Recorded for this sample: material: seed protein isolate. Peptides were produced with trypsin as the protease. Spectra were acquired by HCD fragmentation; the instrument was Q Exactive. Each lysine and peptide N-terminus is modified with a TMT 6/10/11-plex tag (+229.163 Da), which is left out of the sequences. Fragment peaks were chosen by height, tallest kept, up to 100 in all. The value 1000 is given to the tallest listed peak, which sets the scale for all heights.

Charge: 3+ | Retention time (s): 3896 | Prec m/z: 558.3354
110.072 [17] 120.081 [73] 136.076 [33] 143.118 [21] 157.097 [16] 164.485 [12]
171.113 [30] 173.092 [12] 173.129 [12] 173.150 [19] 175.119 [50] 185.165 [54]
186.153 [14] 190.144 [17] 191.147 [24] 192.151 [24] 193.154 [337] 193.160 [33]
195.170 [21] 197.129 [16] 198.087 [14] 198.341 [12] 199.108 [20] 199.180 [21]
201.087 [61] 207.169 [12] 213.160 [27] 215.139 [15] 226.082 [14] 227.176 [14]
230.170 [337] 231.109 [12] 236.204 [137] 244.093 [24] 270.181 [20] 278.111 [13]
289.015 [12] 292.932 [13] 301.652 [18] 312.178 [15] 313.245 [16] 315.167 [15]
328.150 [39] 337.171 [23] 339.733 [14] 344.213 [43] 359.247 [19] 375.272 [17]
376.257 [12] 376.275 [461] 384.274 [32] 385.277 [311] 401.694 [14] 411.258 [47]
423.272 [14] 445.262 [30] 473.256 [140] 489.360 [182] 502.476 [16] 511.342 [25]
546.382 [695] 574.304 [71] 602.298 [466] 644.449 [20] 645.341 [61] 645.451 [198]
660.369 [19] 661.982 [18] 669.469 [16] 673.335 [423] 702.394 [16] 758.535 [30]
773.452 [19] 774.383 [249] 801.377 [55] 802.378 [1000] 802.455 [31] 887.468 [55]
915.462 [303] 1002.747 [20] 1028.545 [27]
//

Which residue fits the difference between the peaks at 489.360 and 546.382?
The gap equals 57.022 and corresponds to glycine (G), which has a residue mass of 57.021.

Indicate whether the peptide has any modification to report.
None.

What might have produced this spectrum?
  GGEEAELLVGLK - 99%

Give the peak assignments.
376.275 is y1, 489.360 is y2, 546.382 is y3, 645.451 is y4, 758.535 is y5, 344.213 is b2, 473.256 is b3, 602.298 is b4, 673.335 is b5, 802.378 is b6, 915.462 is b7, 1028.545 is b8, 359.247 is y1-17, 445.262 is a3, 574.304 is a4, 645.341 is a5, 774.383 is a6, 887.468 is a7, 143.118 is int(GL-28), 157.097 is int(VG), 171.113 is int(GL), 173.092 is int(EA-28), 185.165 is int(LV-28), 199.180 is int(LL-28), 201.087 is int(EA), 213.160 is int(LV), 227.176 is int(LL), 270.181 is int(LVG), 230.170 is intact tag

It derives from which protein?
Translocon-associated protein subunit alpha (KIW84_050079, A0A9D4WGH5, Pisum sativum), residues 82 to 93 (other genes whose proteins hold it: 3).

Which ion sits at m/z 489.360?
The peak at m/z 489.360 is assigned to y2, which represents the last 2 residues (LK), charge 1+.

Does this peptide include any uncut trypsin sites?
Missed cleavages: none.

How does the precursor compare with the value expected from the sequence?
The m/z calculates to 558.3344, so the error is +1.8 ppm.